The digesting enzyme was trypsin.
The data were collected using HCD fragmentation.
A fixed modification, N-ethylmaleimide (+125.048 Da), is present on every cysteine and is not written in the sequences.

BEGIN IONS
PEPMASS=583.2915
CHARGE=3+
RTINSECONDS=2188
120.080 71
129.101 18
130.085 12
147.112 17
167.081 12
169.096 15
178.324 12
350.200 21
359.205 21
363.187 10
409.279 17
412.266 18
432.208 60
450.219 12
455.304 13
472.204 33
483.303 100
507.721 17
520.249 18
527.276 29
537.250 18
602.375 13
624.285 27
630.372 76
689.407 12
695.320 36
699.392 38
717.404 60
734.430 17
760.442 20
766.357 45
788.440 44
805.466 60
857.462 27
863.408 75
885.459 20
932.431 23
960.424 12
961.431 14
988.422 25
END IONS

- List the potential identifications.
  RALAAFSAN[Ammonia-loss]PAASSSSEK
Probability correct: 0.90

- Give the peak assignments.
  147.112,y(1)
363.187,y(3)
450.219,y(4)
537.250,y(5)
624.285,y(6)
695.320,y(7)
766.357,y(8)
863.408,y(9)
432.208,y(9)++
960.424,y(10)
412.266,b(4)
483.303,b(5)
630.372,b(6)
717.404,b(7)
359.205,b(7)++
788.440,b(8)
885.459,b(9)
527.276,b(11)++
129.101,y(1)-H2O
130.085,y(1)-NH3
472.204,y(10)-NH3++
507.721,y(11)-NH3++
699.392,b(7)-H2O
350.200,b(7)-H2O++
455.304,a(5)
602.375,a(6)
689.407,a(7)
760.442,a(8)
857.462,a(9)
169.096,int PA
120.080,imm F
961.431,y(10) M+1